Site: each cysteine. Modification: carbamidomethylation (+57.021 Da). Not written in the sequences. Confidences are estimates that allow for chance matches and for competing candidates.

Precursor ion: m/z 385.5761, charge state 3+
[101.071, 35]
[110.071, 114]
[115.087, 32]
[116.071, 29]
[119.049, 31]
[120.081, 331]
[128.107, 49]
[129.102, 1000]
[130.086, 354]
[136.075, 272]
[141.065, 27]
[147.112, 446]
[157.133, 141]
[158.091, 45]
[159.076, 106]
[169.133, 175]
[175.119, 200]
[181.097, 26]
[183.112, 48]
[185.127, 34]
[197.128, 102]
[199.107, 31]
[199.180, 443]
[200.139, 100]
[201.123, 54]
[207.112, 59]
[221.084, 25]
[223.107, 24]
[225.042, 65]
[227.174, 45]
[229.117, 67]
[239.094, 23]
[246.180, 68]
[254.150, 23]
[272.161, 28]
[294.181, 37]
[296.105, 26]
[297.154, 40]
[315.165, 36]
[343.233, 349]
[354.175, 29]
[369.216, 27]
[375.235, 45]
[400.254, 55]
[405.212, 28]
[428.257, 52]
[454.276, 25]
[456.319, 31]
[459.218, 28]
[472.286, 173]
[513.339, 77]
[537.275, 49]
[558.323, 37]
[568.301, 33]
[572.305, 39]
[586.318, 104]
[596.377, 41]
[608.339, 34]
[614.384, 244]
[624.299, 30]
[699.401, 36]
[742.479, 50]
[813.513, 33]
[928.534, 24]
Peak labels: y1-H2O 129.102, y1-NH3 130.086, y1 147.112, a2 199.180, b2 227.174, y2 246.180, internal TGL-H2O 254.150, internal TGL 272.161, internal DAK 315.165, y3 343.233, internal KTGL 400.254, y4 456.319, y5 513.339, y6-H2O 596.377, y6 614.384, b7 699.401, y7 742.479, y8 813.513, y9 928.534
Top hit: LIDAKTGLPVK - 99%
PTMs: none | Elemental formula: C53H95N13O15 | Precursor error: -0.5 ppm | Share of listed intensity explained: 52% | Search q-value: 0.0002 | Protein match: Basic helix-loop-helix ARNT-like protein 1 (BMAL1, O00327) | Position in protein: 219-229 | Species: Homo sapiens | Precursor neutral mass: 1153.706 Da

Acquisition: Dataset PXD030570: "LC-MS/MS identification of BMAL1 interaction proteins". Organism(s): Homo sapiens. Proteolysis: trypsin. The measurements used Q Exactive as the mass spectrometer and HCD for fragmentation.